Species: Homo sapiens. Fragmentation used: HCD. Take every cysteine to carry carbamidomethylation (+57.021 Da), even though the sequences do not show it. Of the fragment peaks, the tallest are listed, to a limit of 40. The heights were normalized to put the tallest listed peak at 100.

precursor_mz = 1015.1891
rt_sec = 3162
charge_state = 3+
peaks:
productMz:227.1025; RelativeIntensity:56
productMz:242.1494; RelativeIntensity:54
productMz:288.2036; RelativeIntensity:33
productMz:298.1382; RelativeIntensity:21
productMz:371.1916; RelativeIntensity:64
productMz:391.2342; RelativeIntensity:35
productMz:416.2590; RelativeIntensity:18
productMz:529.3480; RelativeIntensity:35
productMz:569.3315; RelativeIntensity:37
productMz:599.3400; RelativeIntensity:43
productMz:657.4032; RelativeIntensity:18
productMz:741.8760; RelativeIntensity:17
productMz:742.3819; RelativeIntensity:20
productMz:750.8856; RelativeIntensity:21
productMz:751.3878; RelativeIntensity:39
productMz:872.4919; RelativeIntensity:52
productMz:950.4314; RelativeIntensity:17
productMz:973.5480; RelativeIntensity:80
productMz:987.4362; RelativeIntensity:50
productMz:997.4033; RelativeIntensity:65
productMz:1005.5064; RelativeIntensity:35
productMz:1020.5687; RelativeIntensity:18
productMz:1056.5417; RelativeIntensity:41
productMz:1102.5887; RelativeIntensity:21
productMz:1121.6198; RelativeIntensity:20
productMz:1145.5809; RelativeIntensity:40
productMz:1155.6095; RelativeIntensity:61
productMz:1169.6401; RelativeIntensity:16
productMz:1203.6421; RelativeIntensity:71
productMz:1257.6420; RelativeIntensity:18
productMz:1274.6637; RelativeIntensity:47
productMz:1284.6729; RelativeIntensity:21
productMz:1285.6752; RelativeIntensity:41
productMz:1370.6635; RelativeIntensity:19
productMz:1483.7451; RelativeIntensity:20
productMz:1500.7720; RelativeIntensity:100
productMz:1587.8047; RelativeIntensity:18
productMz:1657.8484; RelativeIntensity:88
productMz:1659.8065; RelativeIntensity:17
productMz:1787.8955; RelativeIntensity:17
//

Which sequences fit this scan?
LGVADIIDCVVLTSSPEATETSQQLQLR
Probability: 98%

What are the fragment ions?
227.10 int(PE) | 288.20 y2 | 298.14 int(PEA) | 416.26 y3 | 529.35 y4 | 569.33 b6 | 657.40 y5 | 741.88 y13-H2O^2 | 742.38 y13-NH3^2 | 750.89 y13^2 | 872.49 y7 | 973.55 y8 | 1056.54 b10 | 1102.59 y9 | 1155.61 b11 | 1203.64 y10 | 1257.64 y11-NH3 | 1274.66 y11 | 1285.68 y23-H2O^2 | 1483.75 y13-NH3 | 1500.77 y13 | 1587.80 y14
Probable second peptide in the scan: QLEPEFYTSLFQEVGLK [z=2] - 242.15 b2 | 371.19 b3 | 1020.57 y9 | 1121.62 y10 | 1657.85 y14